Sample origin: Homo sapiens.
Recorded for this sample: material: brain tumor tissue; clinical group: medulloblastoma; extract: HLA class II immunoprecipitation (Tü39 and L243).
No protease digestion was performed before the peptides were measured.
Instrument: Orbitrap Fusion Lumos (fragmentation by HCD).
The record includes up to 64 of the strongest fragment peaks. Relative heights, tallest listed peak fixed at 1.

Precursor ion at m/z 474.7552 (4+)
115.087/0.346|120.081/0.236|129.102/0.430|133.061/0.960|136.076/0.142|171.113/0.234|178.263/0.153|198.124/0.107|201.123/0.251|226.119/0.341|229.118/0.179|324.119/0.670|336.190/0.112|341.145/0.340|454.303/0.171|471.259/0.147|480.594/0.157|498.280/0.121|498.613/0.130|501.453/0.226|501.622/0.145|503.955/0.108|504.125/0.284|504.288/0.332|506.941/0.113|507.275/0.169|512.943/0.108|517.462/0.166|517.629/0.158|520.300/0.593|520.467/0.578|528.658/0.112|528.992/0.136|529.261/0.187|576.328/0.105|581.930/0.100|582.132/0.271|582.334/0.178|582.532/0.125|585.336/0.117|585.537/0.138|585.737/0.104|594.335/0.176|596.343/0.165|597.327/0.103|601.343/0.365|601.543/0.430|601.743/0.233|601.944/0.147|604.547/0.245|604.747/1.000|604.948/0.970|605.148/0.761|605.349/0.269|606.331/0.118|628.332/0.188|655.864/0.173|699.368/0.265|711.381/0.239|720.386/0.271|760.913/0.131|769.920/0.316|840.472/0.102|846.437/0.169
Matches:
1. VEKGDVAFVKHQTVPQN, very high
Formula: C84H134N24O26 | Matched intensity: 23% | From protein: Serotransferrin (TF, P02787) | Residues: 544-560 | Organism: Homo sapiens | Precursor neutral mass: 1894.992 Da
Matched peaks:
120.081 immonium F
133.061 y1
201.123 a2
229.118 b2
341.145 y3-NH3
480.594 b13 3+
529.261 b5
628.332 b6
699.368 b7
711.381 b13-H2O 2+
720.386 b13 2+
760.913 b14-H2O 2+
769.920 b14 2+
846.437 b8